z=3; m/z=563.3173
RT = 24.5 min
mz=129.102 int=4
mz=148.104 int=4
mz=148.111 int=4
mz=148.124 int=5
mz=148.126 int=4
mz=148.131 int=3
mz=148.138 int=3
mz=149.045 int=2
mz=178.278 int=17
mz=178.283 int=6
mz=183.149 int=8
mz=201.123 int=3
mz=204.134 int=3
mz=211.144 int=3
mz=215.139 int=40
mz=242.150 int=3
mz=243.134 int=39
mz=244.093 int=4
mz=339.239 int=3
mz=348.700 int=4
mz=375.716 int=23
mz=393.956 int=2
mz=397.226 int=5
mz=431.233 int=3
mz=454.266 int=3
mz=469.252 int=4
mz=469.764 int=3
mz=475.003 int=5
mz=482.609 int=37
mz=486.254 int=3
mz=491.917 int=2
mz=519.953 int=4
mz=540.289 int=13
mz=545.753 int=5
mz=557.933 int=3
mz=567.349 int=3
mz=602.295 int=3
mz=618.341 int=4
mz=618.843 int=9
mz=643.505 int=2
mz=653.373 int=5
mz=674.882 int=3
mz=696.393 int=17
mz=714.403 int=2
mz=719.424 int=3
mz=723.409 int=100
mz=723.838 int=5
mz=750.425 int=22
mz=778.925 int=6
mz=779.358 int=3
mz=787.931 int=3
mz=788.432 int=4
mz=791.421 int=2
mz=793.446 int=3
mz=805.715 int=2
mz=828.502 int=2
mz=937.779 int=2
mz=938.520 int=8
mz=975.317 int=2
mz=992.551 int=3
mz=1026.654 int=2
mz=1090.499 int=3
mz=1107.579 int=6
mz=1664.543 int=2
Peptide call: IEPLKDIEPIAHQGK
Confidence: 99%
PTMs: none; Formula: C76H126N20O23; Error: -0.2 ppm; Matched intensity: 75%; Backbone bonds with an ion: 11 of 14; Protein: Probable glycine dehydrogenase (decarboxylating) subunit 1 (gcvPA, P54376); Protein positions: 220-234; Protein's organism: Bacillus subtilis; Observed mass: 1686.930 Da; Order taken from the database: I7-E8, H12-Q13, G14-K15
Peak labels: y1-H2O+ = 129.102; internal PL-CO = 183.149; y2+ = 204.134; internal PL = 211.144; a2+ = 215.139; b2+ = 243.134; internal PLK = 339.239; b6++ = 348.700; y7++ = 375.716; y8-H2O++ = 431.233; internal PLKD = 454.266; y4+ = 469.252; b8++ = 469.764; y13+++ = 482.609; internal KDIE = 486.254; y5+ = 540.289; internal PLKDI = 567.349; y11++ = 618.341; y6+ = 653.373; y12++ = 674.882; b6+ = 696.393; y13-H2O++ = 714.403; y13++ = 723.409; y7+ = 750.425; y14-H2O++ = 778.925; y14++ = 787.931; y14++ iso1 = 788.432; b8+ = 938.520; y9+ = 992.551; y10+ = 1107.579

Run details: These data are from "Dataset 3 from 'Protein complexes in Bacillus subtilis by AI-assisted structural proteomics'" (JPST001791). The sample was obtained from Bacillus subtilis subsp. subtilis str. 168. Conditions of this sample: strain: 168; material: cells, soluble proteome; treatment: in-cell crosslinking with DSSO; extract: crosslinked peptides enriched by cation exchange and size exclusion chromatography. Digestion protease: trypsin. Spectrometer: Orbitrap Fusion Lumos.